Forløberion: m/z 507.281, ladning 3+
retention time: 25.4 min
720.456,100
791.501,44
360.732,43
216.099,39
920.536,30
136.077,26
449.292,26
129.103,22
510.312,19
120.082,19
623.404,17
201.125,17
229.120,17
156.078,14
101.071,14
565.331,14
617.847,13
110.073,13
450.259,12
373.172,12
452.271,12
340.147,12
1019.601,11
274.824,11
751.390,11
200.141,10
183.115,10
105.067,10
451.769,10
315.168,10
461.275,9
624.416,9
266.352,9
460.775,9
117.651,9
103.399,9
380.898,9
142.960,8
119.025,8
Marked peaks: 101.071 imm. Q, 110.073 imm. H, 156.078 y1, 183.115 internal LS-H2O, 201.125 internal LS, 216.099 internal SQ, 229.120 internal DL, 315.168 internal SQV, 360.732 y6^2, 373.172 b4, 451.769 y8-H2O^2, 460.775 y8^2, 461.275 y8^2+i, 510.312 y4, 565.331 y10-H2O^2, 617.847 y11^2, 623.404 y5, 720.456 y6, 791.501 y7, 920.536 y8, 1019.601 y9
Top candidate: GDLSQVEAPLVRVH
P(correct): 0.99
Elemental formula: C66H110N20O21 | Theoretical neutral mass: 1518.8154 Da | Matched intensity: 67% | Bond coverage: 9 of 13 | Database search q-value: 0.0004 | Protein: Riboflavin biosynthesis protein RibBA (ribBA, A0A1M6KFX9) | Residues: 242-255 | Observed mass: 1518.821 Da | Cleavage: one end was not made by the enzyme

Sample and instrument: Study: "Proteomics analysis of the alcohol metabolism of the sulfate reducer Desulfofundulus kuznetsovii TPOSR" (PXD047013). The material is from Desulfofundulus sp. TPOSR. Conditions of this sample: strain: TPOSR (DSM 110707); genome: GCF_011393055.1; material: cells; time: mid-exponential phase. Enzyme: trypsin. Acquired on Orbitrap Exploris 480 with HCD.